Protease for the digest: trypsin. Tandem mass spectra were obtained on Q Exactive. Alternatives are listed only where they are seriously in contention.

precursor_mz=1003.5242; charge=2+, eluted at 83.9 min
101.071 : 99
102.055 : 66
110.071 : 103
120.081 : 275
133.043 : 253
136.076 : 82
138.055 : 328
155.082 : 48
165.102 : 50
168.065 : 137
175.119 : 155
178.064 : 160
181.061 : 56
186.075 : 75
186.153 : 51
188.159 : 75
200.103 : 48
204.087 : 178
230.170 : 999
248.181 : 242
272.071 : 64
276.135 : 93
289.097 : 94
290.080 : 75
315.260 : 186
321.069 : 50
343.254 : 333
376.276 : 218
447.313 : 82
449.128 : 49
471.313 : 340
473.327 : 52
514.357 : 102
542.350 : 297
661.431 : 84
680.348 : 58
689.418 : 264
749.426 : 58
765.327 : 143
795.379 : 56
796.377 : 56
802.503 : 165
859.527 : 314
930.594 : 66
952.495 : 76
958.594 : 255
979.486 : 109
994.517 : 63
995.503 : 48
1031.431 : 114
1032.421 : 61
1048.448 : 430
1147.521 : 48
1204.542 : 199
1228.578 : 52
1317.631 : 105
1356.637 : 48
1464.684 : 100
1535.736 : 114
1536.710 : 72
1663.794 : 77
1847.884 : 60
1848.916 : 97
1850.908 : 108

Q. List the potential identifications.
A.
1. (tmt)-LQAFLGVPGEGQGC(cam)TSR: confident, 99%

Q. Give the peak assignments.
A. 101.071 Q immonium; 102.055 E immonium; 120.081 F immonium; 133.043 C(cam) immonium; 155.082 int PG; 175.119 y1; 200.103 int QA; 230.170 tag ion; 315.260 a1; 343.254 b1; 471.313 b2; 514.357 a3; 542.350 b3; 689.418 b4; 765.327 y7; 802.503 b5; 859.527 b6; 930.594 a7; 958.594 b7; 994.517 precursor-H2O++; 1031.431 y10-NH3; 1048.448 y10; 1147.521 y11; 1204.542 y12; 1317.631 y13; 1464.684 y14; 1535.736 y15; 1663.794 y16